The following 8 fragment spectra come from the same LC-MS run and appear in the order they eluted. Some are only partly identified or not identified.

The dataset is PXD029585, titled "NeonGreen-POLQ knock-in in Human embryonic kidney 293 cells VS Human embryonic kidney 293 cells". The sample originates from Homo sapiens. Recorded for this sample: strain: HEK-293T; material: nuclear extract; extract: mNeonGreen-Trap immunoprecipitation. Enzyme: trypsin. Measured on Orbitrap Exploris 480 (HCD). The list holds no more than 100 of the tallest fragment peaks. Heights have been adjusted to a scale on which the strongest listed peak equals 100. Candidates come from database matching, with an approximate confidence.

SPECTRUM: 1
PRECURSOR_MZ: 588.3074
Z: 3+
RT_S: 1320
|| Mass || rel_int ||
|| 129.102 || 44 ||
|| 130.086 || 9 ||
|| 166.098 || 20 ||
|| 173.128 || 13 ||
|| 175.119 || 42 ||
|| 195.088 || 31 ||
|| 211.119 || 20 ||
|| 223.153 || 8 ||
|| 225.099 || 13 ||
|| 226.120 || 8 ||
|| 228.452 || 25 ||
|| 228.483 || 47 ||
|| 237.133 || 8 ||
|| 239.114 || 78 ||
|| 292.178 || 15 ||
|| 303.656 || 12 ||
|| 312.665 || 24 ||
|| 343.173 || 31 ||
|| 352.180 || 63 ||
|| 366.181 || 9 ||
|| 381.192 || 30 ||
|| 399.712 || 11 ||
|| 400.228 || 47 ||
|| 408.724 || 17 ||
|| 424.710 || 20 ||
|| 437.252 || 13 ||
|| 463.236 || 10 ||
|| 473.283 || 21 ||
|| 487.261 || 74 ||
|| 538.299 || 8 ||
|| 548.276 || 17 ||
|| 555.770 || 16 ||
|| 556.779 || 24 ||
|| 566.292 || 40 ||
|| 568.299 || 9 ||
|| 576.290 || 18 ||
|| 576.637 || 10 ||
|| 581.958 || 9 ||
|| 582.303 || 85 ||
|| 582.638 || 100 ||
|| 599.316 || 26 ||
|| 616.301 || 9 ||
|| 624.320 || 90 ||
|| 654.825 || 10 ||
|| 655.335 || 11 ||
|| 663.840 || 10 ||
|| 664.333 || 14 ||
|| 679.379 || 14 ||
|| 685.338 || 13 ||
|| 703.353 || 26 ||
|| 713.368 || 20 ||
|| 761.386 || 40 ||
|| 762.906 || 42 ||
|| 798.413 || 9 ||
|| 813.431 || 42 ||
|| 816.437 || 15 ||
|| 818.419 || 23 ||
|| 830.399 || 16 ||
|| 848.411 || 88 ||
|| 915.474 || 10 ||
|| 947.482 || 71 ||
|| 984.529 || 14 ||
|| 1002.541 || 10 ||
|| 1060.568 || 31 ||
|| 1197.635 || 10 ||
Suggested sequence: HTVVEHLVSHHSPQR
How sure: confident
Not ruled out: none found
Marked peaks: 175.119 y1+; 211.119 a2+; 225.099 internal SH; 226.120 internal PQ; 239.114 b2+; 303.656 y5-H2O++; 312.665 y5++; 343.173 b6-H2O++; 352.180 b6++; 366.181 internal VEH; 381.192 y6++; 399.712 b7-H2O++; 400.228 y3+; 408.724 b7++; 424.710 y7++; 437.252 b4+; 487.261 y4+; 538.299 a5+; 548.276 b5-H2O+; 566.292 b5+; 582.303 precursor-H2O+++; 582.638 precursor-NH3+++; 599.316 y10++; 624.320 y5+; 654.825 y11-H2O++; 655.335 y11-NH3++; 663.840 y11++; 685.338 b6-H2O+; 703.353 b6+; 713.368 y12++; 761.386 y6+; 762.906 y13++; 813.431 y14++; 816.437 b7+; 830.399 y7-H2O+; 848.411 y7+; 947.482 y8+; 984.529 b9-H2O+; 1002.541 b9+; 1060.568 y9+; 1197.635 y10+

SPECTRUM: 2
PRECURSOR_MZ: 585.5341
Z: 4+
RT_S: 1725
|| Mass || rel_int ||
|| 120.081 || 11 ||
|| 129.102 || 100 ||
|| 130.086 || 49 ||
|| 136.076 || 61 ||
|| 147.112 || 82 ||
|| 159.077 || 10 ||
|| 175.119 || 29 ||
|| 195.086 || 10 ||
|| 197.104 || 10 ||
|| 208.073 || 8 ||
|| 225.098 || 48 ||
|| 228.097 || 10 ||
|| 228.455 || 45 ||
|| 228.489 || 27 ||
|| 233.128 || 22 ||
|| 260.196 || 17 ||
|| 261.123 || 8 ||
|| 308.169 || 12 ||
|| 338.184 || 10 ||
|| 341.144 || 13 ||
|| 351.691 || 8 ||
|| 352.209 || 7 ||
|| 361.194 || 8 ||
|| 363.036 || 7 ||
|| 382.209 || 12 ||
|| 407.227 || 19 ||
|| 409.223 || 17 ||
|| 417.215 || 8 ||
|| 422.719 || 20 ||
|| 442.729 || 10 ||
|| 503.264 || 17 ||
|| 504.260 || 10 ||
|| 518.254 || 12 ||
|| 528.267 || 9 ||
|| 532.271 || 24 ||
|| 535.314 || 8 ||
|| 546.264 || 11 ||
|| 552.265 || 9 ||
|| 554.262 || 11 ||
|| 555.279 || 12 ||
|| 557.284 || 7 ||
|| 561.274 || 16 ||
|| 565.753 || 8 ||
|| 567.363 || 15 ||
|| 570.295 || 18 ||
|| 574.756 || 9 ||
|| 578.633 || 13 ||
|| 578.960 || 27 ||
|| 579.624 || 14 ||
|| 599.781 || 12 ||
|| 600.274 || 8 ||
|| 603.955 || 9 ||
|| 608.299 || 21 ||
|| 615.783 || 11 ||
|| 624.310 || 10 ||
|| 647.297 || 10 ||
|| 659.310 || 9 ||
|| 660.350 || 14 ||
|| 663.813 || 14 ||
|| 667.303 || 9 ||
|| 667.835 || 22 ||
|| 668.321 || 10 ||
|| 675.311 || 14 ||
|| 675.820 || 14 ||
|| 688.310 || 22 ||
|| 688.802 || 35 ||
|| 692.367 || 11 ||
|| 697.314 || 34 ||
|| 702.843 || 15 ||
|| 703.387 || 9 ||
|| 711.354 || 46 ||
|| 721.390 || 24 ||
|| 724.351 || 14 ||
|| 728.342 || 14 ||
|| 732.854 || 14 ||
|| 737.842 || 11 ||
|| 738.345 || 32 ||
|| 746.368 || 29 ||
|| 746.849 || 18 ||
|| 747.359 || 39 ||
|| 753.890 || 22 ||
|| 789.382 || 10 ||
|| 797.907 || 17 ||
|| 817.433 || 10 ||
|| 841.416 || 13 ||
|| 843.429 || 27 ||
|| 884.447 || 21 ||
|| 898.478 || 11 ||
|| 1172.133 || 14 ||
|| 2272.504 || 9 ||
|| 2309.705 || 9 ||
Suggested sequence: SHLGHKPYDYQEYGEKPYK
How sure: confident
Not ruled out: none found
Marked peaks: 129.102 y1-H2O+; 130.086 y1-NH3+; 136.076 imm Y; 147.112 y1+; 197.104 a2+; 225.098 b2+; 308.169 internal HLG; 338.184 b3+; 361.194 y6++; 407.227 y3+; 442.729 y7++; 518.254 b9++; 532.271 b5+; 535.314 y4+; 599.781 b10++; 660.350 b6+; 663.813 b11++; 703.387 y6-H2O+; 721.390 y6+; 728.342 b12++; 884.447 y7+

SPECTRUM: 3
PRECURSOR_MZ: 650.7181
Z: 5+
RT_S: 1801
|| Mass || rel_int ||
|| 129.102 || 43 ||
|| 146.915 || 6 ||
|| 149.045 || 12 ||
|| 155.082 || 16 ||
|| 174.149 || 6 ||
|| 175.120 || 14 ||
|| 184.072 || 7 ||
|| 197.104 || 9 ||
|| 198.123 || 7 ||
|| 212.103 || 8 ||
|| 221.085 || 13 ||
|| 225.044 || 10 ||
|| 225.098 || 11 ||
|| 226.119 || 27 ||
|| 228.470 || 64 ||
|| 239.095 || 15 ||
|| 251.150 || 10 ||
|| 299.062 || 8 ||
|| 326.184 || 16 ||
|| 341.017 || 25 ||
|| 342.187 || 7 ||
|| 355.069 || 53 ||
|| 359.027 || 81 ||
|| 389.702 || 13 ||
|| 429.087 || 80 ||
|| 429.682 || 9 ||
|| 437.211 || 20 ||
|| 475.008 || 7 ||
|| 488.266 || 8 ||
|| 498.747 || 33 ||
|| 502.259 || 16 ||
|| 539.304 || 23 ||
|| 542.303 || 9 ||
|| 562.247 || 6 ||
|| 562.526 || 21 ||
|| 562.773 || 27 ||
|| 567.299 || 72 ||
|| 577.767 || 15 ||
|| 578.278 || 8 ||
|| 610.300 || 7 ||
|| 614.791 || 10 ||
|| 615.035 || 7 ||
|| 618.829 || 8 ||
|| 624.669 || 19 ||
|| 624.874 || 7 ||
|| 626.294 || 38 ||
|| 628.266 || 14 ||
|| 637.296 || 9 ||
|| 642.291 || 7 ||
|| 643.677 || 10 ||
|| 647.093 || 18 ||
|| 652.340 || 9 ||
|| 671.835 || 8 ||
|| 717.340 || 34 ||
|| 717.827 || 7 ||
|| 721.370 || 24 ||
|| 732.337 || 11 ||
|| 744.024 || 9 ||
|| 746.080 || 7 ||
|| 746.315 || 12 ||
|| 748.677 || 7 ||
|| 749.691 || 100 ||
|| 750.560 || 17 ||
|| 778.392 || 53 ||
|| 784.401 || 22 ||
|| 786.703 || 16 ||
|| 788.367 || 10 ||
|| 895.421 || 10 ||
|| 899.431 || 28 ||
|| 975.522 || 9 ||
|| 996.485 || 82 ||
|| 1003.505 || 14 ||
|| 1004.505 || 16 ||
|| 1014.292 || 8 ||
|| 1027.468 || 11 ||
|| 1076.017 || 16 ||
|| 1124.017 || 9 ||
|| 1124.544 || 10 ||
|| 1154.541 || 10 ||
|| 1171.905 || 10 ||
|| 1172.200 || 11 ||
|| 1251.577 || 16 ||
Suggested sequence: GRQPGAPGGPQPPGSDRNQCPAKPDGGGAPNGVR
How sure: fairly confident
Not ruled out: none found
Marked peaks: 175.120 y1+; 197.104 b2-NH3+; 212.103 internal PGG; 226.119 internal PGA; 342.187 b3+; 389.702 b9++; 437.211 internal PGGPQ; 498.747 y11++; 502.259 b11++; 539.304 a6+; 542.303 y5+; 567.299 b6+; 717.340 y22+++; 721.370 b8+; 749.691 y23+++; 778.392 b9+; 784.401 y9+; 899.431 y10+; 996.485 y11+; 1003.505 b11+; 1004.505 b11+ M+1

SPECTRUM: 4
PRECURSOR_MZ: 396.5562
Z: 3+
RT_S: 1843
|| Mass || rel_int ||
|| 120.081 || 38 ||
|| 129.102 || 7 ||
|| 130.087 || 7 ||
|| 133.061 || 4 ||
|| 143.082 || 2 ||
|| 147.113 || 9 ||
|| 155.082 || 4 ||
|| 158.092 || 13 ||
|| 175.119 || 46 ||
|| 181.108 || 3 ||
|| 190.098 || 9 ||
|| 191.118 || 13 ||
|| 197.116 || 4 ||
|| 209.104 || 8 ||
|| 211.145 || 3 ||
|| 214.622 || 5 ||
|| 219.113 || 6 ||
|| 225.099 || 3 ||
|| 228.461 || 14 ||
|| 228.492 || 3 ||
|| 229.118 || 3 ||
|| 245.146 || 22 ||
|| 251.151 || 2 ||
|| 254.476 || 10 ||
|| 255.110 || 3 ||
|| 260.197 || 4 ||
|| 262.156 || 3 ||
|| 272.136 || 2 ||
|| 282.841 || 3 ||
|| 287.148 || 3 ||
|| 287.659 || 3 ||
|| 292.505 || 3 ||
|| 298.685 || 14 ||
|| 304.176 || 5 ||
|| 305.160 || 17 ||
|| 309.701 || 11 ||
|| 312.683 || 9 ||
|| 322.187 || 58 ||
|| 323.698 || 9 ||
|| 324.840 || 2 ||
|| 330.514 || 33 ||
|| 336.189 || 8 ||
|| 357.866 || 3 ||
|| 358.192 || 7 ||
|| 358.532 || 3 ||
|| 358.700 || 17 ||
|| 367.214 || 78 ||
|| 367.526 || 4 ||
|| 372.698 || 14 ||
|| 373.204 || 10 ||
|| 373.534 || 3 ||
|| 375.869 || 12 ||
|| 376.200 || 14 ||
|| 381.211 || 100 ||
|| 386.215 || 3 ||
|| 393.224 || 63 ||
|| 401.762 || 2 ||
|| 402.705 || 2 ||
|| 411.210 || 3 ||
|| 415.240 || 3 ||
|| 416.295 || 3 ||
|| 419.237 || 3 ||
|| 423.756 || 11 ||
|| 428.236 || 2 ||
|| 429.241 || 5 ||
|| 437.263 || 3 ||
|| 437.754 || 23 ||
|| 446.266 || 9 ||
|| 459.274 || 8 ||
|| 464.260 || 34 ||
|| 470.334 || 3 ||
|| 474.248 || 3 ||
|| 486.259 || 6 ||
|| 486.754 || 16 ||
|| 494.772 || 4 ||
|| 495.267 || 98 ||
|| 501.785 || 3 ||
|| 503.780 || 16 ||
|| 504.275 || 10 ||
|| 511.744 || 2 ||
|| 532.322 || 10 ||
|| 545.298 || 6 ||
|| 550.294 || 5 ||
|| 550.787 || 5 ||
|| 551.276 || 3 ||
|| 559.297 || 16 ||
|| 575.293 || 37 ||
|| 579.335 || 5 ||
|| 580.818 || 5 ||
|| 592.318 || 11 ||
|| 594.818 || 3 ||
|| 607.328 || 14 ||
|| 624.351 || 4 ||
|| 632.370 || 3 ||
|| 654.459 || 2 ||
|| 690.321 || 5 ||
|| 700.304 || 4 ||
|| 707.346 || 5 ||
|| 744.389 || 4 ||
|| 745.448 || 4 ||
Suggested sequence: LAHGTTTLAFR
How sure: leaning
Not ruled out: none found
Marked peaks: 120.081 imm F; 158.092 y1-NH3+; 175.119 y1+; 197.116 y3++; 245.146 y4-NH3++; 304.176 y2-H2O+; 305.160 y2-NH3+; 322.187 b3+; 376.200 y3-NH3+; 393.224 y3+
Apparently also in the isolation window: HAIPIIK/2 at m/z 396.26, with 147.113 y1+; 209.104 b2+; 260.197 y2+; 419.237 b4+; 470.334 y4+; 532.322 b5+; 654.459 y6+

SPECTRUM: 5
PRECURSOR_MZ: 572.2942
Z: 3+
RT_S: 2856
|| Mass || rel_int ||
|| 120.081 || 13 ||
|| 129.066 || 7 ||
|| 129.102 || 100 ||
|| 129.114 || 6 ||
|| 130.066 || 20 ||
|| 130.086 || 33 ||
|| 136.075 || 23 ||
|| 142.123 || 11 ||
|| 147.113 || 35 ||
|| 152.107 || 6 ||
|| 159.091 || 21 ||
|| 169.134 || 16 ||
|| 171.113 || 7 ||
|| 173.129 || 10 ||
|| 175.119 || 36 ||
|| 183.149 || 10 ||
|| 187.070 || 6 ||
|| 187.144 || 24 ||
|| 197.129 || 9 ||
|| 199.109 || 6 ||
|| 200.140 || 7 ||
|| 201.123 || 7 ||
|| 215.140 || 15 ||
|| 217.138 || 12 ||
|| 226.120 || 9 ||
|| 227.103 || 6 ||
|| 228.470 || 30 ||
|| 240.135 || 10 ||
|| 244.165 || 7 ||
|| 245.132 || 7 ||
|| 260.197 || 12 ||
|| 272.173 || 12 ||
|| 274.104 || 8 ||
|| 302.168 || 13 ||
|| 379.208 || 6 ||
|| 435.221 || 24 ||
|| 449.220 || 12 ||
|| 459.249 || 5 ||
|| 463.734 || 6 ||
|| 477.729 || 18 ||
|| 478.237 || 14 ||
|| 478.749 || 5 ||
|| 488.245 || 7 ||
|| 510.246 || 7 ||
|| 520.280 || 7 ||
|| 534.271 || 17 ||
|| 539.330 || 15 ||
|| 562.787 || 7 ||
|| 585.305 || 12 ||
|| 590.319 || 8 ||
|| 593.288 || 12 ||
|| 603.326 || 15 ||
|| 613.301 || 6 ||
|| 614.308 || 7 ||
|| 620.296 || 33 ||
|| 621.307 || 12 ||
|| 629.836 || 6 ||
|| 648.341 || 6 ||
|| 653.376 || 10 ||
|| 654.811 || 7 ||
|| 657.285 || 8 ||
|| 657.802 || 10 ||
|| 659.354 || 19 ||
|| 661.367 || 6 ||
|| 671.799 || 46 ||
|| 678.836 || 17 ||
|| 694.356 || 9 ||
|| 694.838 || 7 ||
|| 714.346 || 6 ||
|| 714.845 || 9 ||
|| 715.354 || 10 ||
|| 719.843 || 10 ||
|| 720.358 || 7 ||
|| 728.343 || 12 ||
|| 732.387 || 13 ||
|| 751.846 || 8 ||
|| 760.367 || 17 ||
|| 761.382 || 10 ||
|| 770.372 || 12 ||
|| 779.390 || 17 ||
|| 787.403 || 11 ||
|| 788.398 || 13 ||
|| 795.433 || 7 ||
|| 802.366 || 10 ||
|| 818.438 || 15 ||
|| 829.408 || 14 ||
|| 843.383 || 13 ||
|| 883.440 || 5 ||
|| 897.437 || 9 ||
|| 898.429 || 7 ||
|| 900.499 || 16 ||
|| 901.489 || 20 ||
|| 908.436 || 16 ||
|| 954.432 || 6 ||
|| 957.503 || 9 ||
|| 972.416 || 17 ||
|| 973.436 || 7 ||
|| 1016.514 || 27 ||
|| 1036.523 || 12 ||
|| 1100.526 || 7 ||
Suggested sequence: GAAQREFHGLGDCIIK
How sure: confident
Not ruled out: none found
Marked peaks: 120.081 imm F; 129.066 b2+; 129.102 y1-H2O+; 129.114 imm R; 130.086 y1-NH3+; 147.113 y1+; 187.144 y3++; 260.197 y2+; 449.220 b8++; 477.729 b9++; 534.271 b10++; 562.787 b11++; 613.301 b6+; 620.296 b12++; 648.341 y6+; 671.799 b13++; 694.356 y12++; 728.343 b14++; 760.367 b7+; 818.438 y8+; 897.437 b8+
Apparently also in the isolation window: LTSDAEKESVMM(+15.99)FGR/3 at m/z 572.94, with 175.119 y1+; 215.140 b2+; 302.168 b3+; 379.208 y3+; 657.285 y5+; 843.383 y7+; 1100.526 y9+

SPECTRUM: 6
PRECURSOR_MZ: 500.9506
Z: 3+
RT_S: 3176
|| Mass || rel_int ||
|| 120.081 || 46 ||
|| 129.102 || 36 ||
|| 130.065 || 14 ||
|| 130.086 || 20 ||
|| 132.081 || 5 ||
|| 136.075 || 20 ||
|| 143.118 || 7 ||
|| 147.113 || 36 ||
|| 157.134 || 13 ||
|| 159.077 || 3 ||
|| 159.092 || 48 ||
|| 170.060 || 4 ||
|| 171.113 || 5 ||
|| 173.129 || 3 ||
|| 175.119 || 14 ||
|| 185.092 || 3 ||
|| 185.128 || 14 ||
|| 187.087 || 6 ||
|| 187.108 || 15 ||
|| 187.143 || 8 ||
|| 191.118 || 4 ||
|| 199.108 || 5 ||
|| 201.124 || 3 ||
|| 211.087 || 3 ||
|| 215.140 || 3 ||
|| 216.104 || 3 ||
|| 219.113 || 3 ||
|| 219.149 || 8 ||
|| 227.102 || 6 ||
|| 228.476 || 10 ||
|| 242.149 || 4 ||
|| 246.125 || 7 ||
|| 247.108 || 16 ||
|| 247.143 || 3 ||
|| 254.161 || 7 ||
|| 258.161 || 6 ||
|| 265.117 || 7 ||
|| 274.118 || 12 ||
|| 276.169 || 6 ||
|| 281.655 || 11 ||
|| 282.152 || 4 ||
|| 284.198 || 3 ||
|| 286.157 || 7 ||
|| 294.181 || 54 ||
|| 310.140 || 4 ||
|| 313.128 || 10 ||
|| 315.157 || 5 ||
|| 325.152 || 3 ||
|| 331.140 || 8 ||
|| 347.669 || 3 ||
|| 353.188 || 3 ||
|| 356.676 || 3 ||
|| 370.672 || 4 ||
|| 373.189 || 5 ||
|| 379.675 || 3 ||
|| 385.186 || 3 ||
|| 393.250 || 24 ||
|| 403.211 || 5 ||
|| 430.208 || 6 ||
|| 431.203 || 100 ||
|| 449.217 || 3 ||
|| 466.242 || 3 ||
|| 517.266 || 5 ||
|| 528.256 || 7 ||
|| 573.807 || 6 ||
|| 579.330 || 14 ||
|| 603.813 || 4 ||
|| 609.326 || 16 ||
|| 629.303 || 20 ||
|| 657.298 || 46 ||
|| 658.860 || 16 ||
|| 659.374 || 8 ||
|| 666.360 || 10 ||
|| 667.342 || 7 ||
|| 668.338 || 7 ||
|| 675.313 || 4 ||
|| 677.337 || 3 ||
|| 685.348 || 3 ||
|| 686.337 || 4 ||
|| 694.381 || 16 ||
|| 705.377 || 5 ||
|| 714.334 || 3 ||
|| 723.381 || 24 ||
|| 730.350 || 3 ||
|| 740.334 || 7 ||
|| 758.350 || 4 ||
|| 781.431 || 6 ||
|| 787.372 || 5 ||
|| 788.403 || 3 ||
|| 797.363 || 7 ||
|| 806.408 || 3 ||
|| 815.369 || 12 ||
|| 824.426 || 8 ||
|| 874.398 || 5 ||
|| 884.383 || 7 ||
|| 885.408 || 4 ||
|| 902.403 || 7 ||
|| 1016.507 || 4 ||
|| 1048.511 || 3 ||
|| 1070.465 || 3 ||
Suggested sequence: IAVAILEETTRER
How sure: fairly confident
Not ruled out: none found
Marked peaks: 157.134 a2+; 175.119 y1+; 185.128 b2+; 284.198 b3+; 517.266 y8++; 573.807 y9++; 609.326 y10++; 658.860 y11++; 694.381 y12++; 1016.507 y8-NH3+
Apparently also in the isolation window: EYRPETGSWVFK/3 at m/z 500.25, with 147.113 y1+; 294.181 y2+; 393.250 y3+; 449.217 b3+; 579.330 y4+; 666.360 y5+; 675.313 b5+; 723.381 y6+; 824.426 y7+

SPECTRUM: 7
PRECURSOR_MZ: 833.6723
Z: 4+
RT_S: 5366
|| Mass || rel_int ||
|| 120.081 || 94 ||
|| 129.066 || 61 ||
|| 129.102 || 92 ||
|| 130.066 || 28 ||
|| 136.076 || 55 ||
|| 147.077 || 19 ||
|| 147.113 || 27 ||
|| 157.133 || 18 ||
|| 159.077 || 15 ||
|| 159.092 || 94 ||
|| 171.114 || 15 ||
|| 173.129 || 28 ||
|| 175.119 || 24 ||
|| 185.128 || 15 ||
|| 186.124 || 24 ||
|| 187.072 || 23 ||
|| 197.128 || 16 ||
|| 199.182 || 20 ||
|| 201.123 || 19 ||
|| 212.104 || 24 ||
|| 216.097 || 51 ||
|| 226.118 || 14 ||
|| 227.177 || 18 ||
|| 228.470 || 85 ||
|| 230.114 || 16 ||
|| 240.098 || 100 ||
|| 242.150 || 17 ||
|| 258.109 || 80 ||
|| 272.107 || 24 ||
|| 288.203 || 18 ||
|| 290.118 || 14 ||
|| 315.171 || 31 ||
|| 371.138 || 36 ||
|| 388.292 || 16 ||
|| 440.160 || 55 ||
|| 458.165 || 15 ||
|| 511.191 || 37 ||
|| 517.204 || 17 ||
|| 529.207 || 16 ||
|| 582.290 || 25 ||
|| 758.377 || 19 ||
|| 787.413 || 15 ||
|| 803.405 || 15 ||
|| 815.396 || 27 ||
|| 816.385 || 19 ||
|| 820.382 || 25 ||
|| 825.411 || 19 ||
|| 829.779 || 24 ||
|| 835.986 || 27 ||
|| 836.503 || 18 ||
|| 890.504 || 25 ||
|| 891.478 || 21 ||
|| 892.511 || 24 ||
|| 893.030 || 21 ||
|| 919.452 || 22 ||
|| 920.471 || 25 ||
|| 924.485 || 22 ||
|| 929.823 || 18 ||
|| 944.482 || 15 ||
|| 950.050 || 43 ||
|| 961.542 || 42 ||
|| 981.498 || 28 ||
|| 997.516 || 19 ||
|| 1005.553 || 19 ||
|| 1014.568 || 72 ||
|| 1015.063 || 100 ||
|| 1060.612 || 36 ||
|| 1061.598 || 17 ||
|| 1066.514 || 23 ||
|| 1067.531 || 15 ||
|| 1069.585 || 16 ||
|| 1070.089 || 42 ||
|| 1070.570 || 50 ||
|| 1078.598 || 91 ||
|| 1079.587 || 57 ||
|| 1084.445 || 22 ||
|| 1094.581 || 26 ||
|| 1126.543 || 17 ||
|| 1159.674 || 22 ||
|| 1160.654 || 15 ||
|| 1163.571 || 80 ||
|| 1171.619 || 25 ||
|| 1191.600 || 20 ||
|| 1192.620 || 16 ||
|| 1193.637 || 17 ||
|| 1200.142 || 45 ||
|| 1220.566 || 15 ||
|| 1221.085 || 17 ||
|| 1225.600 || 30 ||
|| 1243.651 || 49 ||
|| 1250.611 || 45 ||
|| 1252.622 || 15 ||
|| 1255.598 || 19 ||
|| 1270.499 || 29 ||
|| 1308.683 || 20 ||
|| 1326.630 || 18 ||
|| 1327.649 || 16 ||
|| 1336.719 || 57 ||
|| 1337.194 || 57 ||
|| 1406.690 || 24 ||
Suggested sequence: EQMSALGESGWQEDINRLQVVASQWTLKK
How sure: confident
Not ruled out: none found
Marked peaks: 129.102 y1-H2O+; 147.113 y1+; 159.092 imm W; 230.114 a2+; 240.098 b2-H2O+; 242.150 internal ALG; 258.109 b2+; 272.107 internal MSA-H2O; 290.118 internal MSA; 371.138 b3-H2O+; 388.292 y3+; 458.165 b4-H2O+; 529.207 b5-H2O+; 835.986 y14++; 890.504 y7+; 891.478 y23+++; 950.050 y16++; 961.542 y8+; 1005.553 y17-H2O++; 1014.568 y17++; 1015.063 y17++ M+1; 1060.612 y9+; 1069.585 y18-H2O++; 1070.089 y18-NH3++; 1078.598 y18++; 1159.674 y10+; 1171.619 y19++; 1200.142 y20++; 1243.651 y21++; 1336.719 y23++

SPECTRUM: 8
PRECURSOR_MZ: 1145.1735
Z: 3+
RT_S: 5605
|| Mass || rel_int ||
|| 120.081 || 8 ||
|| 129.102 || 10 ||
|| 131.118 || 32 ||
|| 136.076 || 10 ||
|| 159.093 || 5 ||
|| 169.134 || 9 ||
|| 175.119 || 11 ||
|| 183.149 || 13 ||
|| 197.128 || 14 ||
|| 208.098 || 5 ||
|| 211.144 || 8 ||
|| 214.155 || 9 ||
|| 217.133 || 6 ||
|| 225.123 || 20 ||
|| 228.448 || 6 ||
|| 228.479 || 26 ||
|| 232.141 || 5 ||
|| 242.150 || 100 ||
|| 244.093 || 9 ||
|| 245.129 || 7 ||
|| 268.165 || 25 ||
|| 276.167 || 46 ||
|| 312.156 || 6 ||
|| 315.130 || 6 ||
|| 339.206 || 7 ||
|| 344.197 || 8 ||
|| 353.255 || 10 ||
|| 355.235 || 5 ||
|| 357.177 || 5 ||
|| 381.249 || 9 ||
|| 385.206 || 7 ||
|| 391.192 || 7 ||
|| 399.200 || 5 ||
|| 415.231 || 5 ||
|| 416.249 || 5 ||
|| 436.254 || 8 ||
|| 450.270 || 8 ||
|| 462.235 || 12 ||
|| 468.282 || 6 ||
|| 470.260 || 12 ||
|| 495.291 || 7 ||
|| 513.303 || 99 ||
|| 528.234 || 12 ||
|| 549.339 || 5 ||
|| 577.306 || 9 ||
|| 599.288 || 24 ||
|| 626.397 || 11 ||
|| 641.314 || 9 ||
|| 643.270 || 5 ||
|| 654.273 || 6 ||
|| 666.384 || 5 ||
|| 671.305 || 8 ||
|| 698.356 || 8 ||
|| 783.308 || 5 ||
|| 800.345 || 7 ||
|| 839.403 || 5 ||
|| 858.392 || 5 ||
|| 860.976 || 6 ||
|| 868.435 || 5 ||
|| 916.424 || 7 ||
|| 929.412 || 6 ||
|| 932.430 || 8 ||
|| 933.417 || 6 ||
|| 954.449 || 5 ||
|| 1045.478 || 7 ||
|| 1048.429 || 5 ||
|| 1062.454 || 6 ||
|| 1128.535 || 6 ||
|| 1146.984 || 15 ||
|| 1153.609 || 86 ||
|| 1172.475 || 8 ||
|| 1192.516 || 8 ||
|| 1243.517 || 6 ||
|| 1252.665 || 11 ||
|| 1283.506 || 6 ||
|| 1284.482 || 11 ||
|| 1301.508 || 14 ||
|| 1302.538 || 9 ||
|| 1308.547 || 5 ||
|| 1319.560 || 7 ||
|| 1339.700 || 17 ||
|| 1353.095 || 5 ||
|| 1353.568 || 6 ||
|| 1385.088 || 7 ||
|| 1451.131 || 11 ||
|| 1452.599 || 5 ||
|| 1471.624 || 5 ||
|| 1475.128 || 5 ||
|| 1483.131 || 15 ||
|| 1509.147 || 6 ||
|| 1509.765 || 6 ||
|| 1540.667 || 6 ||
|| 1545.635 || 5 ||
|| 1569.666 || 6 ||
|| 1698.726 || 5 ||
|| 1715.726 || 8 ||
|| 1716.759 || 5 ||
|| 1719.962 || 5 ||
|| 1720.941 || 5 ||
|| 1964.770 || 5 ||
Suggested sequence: LQIDPVMAETLQMSQDYYDM(+15.99)ESMVHADTR
How sure: fairly confident
Not ruled out: LQIDPVMAETLQMSQDYYDMESM(+15.99)VHADTR (doubtful)
These differ only in where the modification sits.
Marked peaks for the first candidate: 136.076 imm Y; 175.119 y1+; 214.155 a2+; 225.123 b2-NH3+; 242.150 b2+; 276.167 y2+; 312.156 internal DPV; 355.235 b3+; 357.177 internal QID; 391.192 y3+; 462.235 y4+; 470.260 b4+; 599.288 y5+; 654.273 y11++; 666.384 b6+; 698.356 y6+; 916.424 y8+; 1045.478 y9+; 1192.516 y10+; 1283.506 y21++; 1339.700 b12+; 1452.599 y12-H2O+; 1569.666 y13-CH4SO+